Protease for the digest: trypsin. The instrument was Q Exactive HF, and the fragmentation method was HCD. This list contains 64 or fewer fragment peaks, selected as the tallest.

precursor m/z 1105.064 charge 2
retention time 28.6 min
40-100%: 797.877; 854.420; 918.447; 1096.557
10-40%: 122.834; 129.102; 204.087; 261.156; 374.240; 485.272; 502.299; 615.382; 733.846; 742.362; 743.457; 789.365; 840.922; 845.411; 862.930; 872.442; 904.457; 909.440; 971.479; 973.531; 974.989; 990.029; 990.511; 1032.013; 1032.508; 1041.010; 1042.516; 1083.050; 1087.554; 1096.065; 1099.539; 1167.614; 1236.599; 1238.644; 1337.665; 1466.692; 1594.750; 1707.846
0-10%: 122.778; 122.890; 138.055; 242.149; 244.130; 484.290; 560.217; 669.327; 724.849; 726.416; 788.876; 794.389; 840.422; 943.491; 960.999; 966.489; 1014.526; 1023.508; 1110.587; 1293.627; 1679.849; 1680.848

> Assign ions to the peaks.
918.447  b16(2+)
1096.557  prec-17(2+)
797.877  b14(2+)
854.420  b15(2+)
1032.508  b18(2+) isotope
1236.599  b11
1042.516  b9
971.479  b8
1096.065  prec-18(2+)
261.156  y2
974.989  b17(2+)
502.299  y4
1032.013  b18(2+)
374.240  y3
1099.539  b10
1466.692  b13
615.382  y5
733.846  b13(2+)
1238.644  y11
973.531  y8
485.272  y4-17
909.440  b16-18(2+)
1167.614  y10
990.029  y17(2+)
1707.846  b15
1594.750  b14
845.411  b15-18(2+)
129.102  y1-18
789.365  b14-17(2+)
1023.508  b18-17(2+)
242.149  internal-QL
484.290  y4-18
788.876  b14-18(2+)
726.416  y6-17
943.491  a8
1110.587  y9
244.130  y2-17
724.849  b13-18(2+)
1014.526  a9
669.327  b12(2+)

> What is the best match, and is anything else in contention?
TEELNREVAGHTEQLQINK (firm)